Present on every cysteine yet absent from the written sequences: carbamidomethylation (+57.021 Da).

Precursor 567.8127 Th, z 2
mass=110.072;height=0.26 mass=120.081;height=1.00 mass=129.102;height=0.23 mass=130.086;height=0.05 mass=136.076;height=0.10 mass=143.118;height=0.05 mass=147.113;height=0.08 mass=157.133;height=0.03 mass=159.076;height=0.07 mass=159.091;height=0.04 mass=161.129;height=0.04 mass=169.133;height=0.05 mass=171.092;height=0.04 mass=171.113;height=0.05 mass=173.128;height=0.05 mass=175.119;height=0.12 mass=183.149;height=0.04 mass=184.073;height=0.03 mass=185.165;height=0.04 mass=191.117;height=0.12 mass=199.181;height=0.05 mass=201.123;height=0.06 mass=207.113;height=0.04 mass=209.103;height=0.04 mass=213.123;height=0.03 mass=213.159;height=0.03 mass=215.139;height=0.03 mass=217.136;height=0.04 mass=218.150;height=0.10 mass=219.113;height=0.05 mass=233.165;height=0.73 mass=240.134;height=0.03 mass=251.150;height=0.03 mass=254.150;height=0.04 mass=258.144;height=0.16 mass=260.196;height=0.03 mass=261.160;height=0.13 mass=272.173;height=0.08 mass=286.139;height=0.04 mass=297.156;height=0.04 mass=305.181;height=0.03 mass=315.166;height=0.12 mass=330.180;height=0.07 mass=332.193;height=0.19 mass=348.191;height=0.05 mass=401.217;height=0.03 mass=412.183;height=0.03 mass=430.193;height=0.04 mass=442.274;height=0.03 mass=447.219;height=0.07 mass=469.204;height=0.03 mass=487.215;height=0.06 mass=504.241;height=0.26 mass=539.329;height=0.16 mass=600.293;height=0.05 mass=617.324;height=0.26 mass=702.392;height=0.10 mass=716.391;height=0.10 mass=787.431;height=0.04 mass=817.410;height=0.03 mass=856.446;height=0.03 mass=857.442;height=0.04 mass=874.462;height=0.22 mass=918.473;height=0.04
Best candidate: unassigned
Observed mass: 1133.611 Da

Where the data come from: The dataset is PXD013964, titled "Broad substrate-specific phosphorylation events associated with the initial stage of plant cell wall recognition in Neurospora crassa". The sample is from Neurospora crassa. Sample conditions: strain: FGSC 2489; genotype: wild type; medium: Vogel's salts, pre-grown on 2% sucrose; treatment: glucomannodextrins; dose: 2 mM; time: 2 minute. Proteolytic enzyme: trypsin. MS/MS acquired on Q Exactive.